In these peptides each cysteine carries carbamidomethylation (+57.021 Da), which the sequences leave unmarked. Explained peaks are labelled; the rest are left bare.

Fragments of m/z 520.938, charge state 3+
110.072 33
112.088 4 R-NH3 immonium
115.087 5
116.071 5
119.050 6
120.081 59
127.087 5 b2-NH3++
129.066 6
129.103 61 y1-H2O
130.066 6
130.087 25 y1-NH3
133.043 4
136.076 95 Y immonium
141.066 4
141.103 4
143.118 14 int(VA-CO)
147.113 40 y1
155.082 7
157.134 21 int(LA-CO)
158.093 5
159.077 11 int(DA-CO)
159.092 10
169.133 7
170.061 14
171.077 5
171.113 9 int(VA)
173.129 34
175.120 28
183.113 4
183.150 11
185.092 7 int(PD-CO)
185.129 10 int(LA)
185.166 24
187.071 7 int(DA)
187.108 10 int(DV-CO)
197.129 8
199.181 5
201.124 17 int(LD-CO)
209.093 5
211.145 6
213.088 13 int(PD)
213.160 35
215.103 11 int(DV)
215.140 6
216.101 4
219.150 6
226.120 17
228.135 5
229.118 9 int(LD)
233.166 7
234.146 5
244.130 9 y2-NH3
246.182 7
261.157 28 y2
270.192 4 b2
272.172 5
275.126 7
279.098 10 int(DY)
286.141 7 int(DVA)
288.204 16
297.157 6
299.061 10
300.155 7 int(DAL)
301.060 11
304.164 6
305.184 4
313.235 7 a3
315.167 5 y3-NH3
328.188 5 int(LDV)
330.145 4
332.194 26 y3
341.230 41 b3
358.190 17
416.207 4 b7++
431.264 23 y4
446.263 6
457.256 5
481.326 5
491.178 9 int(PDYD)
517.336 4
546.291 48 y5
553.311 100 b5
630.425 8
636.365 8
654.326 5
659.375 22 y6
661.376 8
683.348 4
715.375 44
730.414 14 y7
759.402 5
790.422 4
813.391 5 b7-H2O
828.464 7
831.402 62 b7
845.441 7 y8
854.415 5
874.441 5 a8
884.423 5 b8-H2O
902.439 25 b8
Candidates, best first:
1) RLAPDYDALDVANK (near certain, 99%)
Elemental formula: C68H109N19O23; Intensity explained: 58%; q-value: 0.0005; Organism: Homo sapiens; Termini: one end was not made by the enzyme; Stretches of unproven order: R1-L2, P4-D5

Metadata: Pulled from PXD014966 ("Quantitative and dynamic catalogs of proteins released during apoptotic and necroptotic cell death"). Derived from Homo sapiens. Sample details: time: 1 h; method: label-free. The digest was prepared with trypsin. MS2 fragmentation method: HCD.